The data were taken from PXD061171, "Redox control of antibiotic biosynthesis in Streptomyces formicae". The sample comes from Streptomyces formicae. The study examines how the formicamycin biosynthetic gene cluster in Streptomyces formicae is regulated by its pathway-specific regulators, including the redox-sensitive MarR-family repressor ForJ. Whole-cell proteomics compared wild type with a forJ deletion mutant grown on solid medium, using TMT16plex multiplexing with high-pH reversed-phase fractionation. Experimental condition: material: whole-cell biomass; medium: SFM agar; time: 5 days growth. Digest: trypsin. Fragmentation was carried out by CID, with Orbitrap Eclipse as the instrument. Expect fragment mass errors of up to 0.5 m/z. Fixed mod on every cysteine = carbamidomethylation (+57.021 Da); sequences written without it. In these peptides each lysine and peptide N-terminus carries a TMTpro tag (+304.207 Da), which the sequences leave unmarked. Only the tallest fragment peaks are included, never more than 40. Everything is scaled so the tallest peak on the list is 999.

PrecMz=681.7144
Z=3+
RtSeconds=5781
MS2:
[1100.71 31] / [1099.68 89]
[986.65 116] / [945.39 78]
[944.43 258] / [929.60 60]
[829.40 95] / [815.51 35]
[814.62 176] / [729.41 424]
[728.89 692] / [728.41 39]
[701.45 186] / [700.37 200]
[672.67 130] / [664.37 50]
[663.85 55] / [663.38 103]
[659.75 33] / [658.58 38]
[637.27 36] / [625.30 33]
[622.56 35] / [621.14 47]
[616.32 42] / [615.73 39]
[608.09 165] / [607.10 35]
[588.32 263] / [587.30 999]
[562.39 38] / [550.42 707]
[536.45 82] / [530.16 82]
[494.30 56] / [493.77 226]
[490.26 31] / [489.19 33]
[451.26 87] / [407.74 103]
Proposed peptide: ALVLIDGIDEIPDAER
Reliability: 99%
Mods: only the fixed ones; Molecular formula: C84[13C]7H152N20[15N]2O30; Calculated monoisotopic mass: 2042.1220 Da; Share of listed intensity explained: 64%; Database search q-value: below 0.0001; Protein match: NACHT domain-containing protein (KY5_4494c, A0A291QD15); Protein positions: 404-419; Protein's organism: Streptomyces formicae; Residues whose order the peaks leave open: A1-V3, P12-R16
Peaks accounted for:
y5+ 587.30
y6+ +I 700.37
y7+ +E 829.40
y8+ +D 944.43
y13++ 728.41
b5+ 814.62
b6+ +D 929.60
b7+ +G 986.65
b7++ 493.77
b8+ +I 1099.68
b8++ 550.42
b9++ +D 608.09
b10++ +E 672.67
b11++ +I 729.41
b5+ iso1 815.51
y8+ iso1 945.39
b8+ iso1 1100.71